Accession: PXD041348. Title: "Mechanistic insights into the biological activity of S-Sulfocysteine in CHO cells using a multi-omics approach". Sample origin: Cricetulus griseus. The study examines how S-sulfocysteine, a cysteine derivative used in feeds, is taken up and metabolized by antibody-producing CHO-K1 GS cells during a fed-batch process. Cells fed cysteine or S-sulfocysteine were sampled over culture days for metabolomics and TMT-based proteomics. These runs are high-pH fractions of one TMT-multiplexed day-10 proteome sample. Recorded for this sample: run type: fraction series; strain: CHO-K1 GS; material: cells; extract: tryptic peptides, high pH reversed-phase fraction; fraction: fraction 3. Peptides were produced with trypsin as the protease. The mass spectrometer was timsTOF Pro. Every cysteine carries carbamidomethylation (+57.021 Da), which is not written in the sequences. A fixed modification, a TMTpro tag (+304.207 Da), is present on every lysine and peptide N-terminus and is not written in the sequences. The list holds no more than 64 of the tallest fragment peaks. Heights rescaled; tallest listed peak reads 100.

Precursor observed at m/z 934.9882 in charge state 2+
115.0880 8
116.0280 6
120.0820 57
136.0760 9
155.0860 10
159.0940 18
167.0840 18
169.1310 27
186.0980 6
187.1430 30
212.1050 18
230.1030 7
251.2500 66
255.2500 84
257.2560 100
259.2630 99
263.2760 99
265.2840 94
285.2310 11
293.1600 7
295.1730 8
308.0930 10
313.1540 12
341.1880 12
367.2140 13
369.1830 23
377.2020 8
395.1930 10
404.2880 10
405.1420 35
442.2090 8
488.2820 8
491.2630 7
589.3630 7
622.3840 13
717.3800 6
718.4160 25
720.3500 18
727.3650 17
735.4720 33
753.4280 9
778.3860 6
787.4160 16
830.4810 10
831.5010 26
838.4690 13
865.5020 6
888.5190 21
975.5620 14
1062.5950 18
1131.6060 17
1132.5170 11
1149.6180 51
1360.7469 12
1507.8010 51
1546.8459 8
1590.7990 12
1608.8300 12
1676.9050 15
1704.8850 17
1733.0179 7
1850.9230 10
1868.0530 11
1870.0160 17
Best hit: VWQLGSSSPNFTLE
Certainty: 0.99
Chemical formula: C79[13C]7H130N18[15N]2O26
Monoisotopic mass: 1867.9641 Da
Precursor error: -1.2 ppm
Share of listed intensity explained: 25%
Bond coverage: 9 of 13
Observed mass: 1867.962 Da
Peptide ends: one end was not made by the enzyme
Marked peaks:
| m/z | ion |
|---|---|
| 120.08 | imm(F) |
| 159.09 | imm(W) |
| 404.29 | b1 |
| 718.42 | b3 |
| 720.35 | y6 |
| 831.50 | b4 |
| 888.52 | b5 |
| 975.56 | b6 |
| 1062.60 | b7 |
| 1131.61 | b8-H2O |
| 1149.62 | b8 |
| 1507.80 | b11 |
| 1590.80 | b12-H2O |
| 1608.83 | b12 |
| 1704.89 | b13-NH3 |